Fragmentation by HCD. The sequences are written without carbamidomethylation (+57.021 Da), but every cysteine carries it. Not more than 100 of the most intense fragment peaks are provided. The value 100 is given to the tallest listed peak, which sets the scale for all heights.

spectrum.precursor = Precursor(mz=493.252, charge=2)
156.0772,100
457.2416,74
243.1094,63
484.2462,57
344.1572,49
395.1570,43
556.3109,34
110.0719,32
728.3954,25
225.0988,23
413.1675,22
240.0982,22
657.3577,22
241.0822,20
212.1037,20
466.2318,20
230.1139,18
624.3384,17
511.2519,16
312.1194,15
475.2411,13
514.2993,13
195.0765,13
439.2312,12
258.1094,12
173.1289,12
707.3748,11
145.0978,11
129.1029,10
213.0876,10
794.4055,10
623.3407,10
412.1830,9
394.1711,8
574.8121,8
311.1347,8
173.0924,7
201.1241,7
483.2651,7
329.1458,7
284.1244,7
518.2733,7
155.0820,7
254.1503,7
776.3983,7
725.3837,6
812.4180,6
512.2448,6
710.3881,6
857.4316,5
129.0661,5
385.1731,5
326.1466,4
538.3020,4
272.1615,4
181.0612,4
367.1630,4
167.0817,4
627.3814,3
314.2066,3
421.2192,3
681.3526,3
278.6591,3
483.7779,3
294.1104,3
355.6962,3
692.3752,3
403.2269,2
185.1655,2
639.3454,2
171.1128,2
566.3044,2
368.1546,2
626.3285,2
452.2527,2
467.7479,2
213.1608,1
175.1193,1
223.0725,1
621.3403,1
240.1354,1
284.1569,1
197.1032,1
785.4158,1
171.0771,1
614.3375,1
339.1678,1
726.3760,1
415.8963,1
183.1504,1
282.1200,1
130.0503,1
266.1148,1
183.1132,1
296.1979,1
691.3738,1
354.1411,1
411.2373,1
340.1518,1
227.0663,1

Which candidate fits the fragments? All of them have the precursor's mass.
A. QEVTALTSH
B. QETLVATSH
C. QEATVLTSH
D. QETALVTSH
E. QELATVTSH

Answer C: QEATVLTSH. Matched b and y ion counts: 7 for A, 6 for B, 11 for C, 8 for D and 6 for E.

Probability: 0.99
Assigned peaks:
imm. H 110.0719
int. AT-CO 145.0978
int. AT-H2O 155.0820
y(1) 156.0772
int. AT 173.0924
int. TV-CO 173.1289
int. TV-H2O 183.1132
int. VL-CO 185.1655
int. TV 201.1241
int. VL 213.1608
y(2)-H2O 225.0988
a(2) 230.1139
b(2)-H2O 240.0982
b(2)-NH3 241.0822
y(2) 243.1094
int. ATV-H2O 254.1503
b(2) 258.1094
int. ATV 272.1615
y(5)++ 278.6591
int. TVL-H2O 296.1979
b(3)-H2O 311.1347
b(3)-NH3 312.1194
int. TVL 314.2066
y(3)-H2O 326.1466
b(3) 329.1458
y(3) 344.1572
y(7)-H2O++ 355.6962
b(4)-H2O 412.1830
b(4)-NH3 413.1675
y(4)-H2O 439.2312
y(4) 457.2416
parent-H2O++ 484.2462
b(5)-H2O 511.2519
y(5)-H2O 538.3020
y(5) 556.3109
b(6)-H2O 624.3384
y(6)-H2O 639.3454
y(6) 657.3577
y(7)-H2O 710.3881
b(7)-H2O 725.3837
y(7) 728.3954
b(8)-H2O 812.4180
y(8) 857.4316